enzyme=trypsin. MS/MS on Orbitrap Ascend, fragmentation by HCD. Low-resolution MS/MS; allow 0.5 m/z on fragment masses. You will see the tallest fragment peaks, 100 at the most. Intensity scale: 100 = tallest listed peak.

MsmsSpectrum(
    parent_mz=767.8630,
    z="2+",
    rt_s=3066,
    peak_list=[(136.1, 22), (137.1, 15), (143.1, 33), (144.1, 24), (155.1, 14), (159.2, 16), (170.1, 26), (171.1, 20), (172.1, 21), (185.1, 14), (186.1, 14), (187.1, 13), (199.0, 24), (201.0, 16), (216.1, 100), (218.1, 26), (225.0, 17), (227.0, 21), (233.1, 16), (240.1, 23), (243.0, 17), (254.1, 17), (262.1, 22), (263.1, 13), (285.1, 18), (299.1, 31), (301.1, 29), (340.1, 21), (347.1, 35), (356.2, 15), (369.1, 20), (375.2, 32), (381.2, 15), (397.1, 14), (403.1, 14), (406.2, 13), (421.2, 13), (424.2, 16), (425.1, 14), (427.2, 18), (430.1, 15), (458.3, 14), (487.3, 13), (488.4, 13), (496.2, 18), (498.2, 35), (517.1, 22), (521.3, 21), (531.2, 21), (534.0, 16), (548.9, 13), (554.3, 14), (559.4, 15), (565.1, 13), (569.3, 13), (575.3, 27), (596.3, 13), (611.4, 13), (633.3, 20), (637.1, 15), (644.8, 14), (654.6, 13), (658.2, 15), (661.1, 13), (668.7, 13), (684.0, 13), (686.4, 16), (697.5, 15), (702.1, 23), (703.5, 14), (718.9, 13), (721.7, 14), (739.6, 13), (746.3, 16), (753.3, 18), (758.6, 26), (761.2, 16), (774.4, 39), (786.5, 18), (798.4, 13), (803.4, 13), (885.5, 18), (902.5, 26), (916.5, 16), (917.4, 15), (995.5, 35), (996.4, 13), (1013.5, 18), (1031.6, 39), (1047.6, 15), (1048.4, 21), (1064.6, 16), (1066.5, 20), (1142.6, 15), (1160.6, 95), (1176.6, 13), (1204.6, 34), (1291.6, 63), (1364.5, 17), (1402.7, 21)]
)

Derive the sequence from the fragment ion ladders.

Precursor m/z = 767.8630, charge = 2+, neutral mass = 1533.711 Da.

The y series is read from the C-terminus and starts from water plus a proton (19.018):
y2 262.1: +243.1 = a mass that would fit D + K/Q, or E + N, or G + W, or R + S
y3 375.2: +113.1 = L/I
y5 575.3: +200.1 = a mass that would fit A + E, or L/I + S, or T + V
y6 703.5: +128.2 = K/Q
y7 774.4: +70.9 = A
y8 902.5: +128.1 = K/Q
y9 1031.6: +129.1 = E
y10 1160.6: +129.0 = E
y11 1291.6: +131.0 = M
Remainder from the last y ion to MH+: 243.1 = W with the terminal +57.02

b series, N-terminal residue first, counted from a proton (1.007):
b(n) 633.3: +632.3 = a stretch of undetermined residues
b(n) 761.2: +127.9 = K/Q
b(n) 1047.6: +286.4 = a stretch of undetermined residues

Between the cleavages of b 1047.6 and y 575.3, by the precursor mass: 87.2 = S
Between the cleavages of b 1047.6 and y 375.2, by the precursor mass: 112.9 = L/I

Reading, N- to C-terminus: [+57.0215]-WMEE(K/Q)A(K/Q)SLL(243.1 Da) (unresolved stretches are given as masses). Each L may be isoleucine.

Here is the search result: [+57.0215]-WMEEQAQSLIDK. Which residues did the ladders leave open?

DK weighs 243.122, for the gap of 243.1.
Whole peptide: calculated 1533.713 Da, measured 1533.711.

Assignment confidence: 0.85
Peak assignments: {"159.2": "imm. W", "216.1": "a_1", "262.1": "y_2", "347.1": "a_2", "375.2": "y_3", "575.3": "y_5", "633.3": "b_4", "686.4": "y_6-NH3", "703.5": "y_6", "761.2": "b_5", "774.4": "y_7", "885.5": "y_8-NH3", "902.5": "y_8", "1013.5": "y_9-H2O", "1031.6": "y_9", "1047.6": "b_8", "1160.6": "y_10", "1291.6": "y_11"}